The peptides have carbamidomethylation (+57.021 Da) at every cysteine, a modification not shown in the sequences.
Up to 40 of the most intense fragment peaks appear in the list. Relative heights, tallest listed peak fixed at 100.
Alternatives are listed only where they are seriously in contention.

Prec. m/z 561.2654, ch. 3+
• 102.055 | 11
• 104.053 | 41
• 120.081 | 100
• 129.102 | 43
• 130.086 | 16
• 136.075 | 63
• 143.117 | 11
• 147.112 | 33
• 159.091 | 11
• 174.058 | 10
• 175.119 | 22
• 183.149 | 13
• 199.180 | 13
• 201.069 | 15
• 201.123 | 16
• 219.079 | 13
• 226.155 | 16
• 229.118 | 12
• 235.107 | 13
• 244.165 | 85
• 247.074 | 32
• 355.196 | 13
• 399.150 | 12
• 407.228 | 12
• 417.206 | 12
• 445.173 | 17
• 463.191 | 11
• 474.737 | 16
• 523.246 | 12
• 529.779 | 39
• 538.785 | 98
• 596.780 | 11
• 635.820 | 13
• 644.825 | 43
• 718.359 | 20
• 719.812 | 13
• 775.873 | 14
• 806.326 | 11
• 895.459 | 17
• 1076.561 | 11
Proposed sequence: not identified
Neutral mass: 1680.774 Da

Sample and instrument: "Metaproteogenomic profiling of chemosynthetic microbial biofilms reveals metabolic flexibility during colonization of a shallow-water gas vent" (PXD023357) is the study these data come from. Experimental condition: organism: microbial mat metagenome (Epsilon- and Gammaproteobacteria); material: filamentous microbial biofilm; setting: shallow-water marine gas vent, about 3 m depth; extract: total protein, Laemmli buffer and urea, in-gel trypsin digest; method: label-free nanoLC-MS/MS, C18, Q Exactive HF, data-dependent acquisition. Digestion was done with trypsin.